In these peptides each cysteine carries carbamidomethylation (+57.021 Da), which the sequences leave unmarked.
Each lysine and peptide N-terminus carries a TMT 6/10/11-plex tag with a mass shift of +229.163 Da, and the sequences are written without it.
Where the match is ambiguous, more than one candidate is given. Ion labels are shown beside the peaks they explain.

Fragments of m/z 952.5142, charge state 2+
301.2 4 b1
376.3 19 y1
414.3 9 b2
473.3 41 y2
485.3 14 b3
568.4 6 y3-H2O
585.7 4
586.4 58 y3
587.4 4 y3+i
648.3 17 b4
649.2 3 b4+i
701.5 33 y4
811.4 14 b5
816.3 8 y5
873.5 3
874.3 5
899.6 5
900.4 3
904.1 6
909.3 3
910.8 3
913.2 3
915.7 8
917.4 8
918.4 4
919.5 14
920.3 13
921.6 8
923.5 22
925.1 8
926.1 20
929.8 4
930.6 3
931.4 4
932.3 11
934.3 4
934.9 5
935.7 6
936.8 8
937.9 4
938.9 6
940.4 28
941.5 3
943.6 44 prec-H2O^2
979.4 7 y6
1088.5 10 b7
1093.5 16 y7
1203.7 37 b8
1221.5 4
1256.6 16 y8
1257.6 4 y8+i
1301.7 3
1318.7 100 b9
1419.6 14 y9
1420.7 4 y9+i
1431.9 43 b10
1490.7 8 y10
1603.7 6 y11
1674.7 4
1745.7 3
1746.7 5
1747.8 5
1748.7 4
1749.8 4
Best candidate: ALAYYNYDDLPK
Chance of being right: 99%
PTMs: only the fixed ones; Formula: C84[13C]8H136N16[15N]2O25; Share of listed intensity explained: 68%; Bonds covered: 11 of 11; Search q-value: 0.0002; Measured neutral mass: 1903.014 Da; Termini: one end was not made by the enzyme; Order taken from the database: none

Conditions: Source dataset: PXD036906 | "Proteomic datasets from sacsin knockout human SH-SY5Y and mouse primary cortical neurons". Origin (species): Mus musculus. Proteins were proteolysed with trypsin. Fragmented by CID. The fragment scans are low resolution (about ±0.5 m/z).